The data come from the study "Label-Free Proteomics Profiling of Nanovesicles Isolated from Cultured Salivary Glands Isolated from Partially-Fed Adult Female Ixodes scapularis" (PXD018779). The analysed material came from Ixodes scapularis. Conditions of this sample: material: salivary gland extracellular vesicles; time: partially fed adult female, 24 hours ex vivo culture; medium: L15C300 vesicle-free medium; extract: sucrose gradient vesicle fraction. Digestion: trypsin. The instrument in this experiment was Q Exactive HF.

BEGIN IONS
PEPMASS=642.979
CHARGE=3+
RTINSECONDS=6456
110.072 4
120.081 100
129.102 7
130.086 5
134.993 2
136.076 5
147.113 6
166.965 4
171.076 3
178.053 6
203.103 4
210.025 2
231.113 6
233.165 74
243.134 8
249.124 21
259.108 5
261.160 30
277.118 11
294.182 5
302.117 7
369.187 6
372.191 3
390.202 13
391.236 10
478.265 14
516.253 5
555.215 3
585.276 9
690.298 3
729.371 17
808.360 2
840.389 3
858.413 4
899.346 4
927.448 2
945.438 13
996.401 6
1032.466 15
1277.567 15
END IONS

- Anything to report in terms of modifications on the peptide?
  Nope.

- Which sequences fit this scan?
  1. FLEFIGSTSSEGGHSPFK - confident

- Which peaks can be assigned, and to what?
  120.081 is imm. F, 233.165 is a2, 261.160 is b2, 249.124 is int EF-CO, 729.371 is y7, 1032.466 is y10, 1277.567 is y13, 478.265 is y4, 945.438 is y9, 390.202 is b3, 277.118 is int EF, 391.236 is y3, 243.134 is int LE, 129.102 is y1-H2O, 147.113 is y1, 259.108 is int EF-H2O, 130.086 is y1-NH3, 294.182 is y2, 110.072 is imm. H, 858.413 is y8, 840.389 is y8-H2O, 372.191 is b3-H2O, 927.448 is y9-H2O, 808.360 is b16-H2O^2

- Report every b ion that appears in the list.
  b2 and b3.

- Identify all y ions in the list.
  y1, y2, y3, y4, y7, y8, y9, y10 and y13.